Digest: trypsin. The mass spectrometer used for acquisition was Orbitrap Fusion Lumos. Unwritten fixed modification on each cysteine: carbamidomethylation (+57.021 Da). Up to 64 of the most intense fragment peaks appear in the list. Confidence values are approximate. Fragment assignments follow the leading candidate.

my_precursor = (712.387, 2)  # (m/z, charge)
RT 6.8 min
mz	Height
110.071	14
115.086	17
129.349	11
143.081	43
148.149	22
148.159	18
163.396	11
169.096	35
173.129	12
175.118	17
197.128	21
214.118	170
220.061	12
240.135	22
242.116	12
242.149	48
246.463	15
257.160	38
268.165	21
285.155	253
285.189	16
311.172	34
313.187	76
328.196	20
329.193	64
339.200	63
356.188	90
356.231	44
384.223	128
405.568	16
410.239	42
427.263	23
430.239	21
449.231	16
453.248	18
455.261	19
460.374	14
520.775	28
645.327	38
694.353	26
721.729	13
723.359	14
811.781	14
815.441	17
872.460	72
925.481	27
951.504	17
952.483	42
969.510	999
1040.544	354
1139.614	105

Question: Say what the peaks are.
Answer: 115.086 (a2); 143.081 (b2); 169.096 (int. AP); 175.118 (y1); 214.118 (b3); 242.149 (int. LQ); 257.160 (a4); 268.165 (int. VAP); 285.155 (b4); 313.187 (int. AAAV); 329.193 (y3); 339.200 (int. AVAP); 356.231 (a5); 384.223 (b5); 427.263 (a6); 430.239 (y4); 455.261 (b6); 520.775 (y11^2+); 645.327 (y6); 815.441 (y8); 872.460 (y9); 951.504 (y10-H2O); 952.483 (y10-NH3); 969.510 (y10); 1040.544 (y11); 1139.614 (y12)

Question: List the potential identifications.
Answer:
#1 AAAAVAPGGLQSTPGR, probability 99%